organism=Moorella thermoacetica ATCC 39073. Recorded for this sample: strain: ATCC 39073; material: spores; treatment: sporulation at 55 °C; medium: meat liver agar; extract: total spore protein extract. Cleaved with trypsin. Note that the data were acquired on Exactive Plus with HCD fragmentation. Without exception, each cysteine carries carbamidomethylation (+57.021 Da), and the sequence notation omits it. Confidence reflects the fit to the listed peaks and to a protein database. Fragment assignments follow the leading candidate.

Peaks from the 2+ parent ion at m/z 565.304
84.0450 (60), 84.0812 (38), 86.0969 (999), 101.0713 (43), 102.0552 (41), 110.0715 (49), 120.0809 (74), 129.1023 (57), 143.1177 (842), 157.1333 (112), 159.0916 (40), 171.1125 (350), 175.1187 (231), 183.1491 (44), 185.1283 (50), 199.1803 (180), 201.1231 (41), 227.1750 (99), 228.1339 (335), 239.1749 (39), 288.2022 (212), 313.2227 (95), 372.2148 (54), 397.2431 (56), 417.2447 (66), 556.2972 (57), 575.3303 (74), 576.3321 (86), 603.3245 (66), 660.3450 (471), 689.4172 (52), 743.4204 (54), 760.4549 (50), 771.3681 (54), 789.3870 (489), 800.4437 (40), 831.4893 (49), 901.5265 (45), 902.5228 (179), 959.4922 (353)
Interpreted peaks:
mz,ion
175.1187,y(1) +R
288.2022,y(2) +L
417.2447,y(3) +E
603.3245,y(4) +W
660.3450,y(5) +G
789.3870,y(6) +E
959.4922,y(8) +GL
171.1125,b(2) +GL
228.1339,b(3) +G
143.1177,a(2)
556.2972,precursor-H2O++
84.0450,immonium E-H2O
86.0969,immonium L/I
102.0552,immonium E
159.0916,immonium W
Rank 1: GLGLEGWELR, probability 99%
Mods: none; Molecular formula: C51H80N14O15; Share of listed intensity explained: 73%; Bonds covered: 8 of 9; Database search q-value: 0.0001; Organism: Moorella thermoacetica; Precursor neutral mass: 1128.593 Da